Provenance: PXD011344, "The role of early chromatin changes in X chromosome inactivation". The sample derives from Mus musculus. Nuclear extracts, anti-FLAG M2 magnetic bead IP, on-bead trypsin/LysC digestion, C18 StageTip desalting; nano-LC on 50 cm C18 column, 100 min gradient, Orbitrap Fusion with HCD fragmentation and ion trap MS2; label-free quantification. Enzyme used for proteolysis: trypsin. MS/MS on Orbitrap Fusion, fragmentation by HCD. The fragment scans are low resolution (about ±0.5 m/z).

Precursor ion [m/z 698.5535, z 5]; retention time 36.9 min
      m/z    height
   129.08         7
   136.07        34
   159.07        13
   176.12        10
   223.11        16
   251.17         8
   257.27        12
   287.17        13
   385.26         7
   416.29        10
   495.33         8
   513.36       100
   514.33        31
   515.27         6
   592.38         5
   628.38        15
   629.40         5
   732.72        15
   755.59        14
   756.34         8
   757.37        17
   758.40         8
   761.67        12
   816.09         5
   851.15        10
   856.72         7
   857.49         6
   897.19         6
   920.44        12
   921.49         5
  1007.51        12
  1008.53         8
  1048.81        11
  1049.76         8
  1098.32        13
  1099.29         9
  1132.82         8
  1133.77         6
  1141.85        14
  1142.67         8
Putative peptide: TGQPMIHIYLDKETGKPKGDATVSYEDPPTAK picked at isotope +1, 85%
Modifications: none
Molecular formula: C154H243N39O51S
Theoretical neutral mass: 3486.7341 Da
Matched intensity: 60%
Bonds covered: 8 of 31
Protein match: RNA-binding protein EWS (Ewsr1, Q61545)
Species: Mus musculus
Observed mass: 3487.731 Da (M+1 peak)
Ion assignments: y1-H2O at 129.08 | imm. Y at 136.07 | b2 at 159.07 | y5^2+ at 257.27 | b3 at 287.17 | y4 at 416.29 | y5-H2O at 495.33 | y5 at 513.36 | y5 isotope at 514.33 | b5 at 515.27 | y6 or b6 at 628.38 | y7 at 757.37 | y7 isotope at 758.40 | y8 at 920.44 | y8 isotope at 921.49 | y9 at 1007.51 | y9 isotope at 1008.53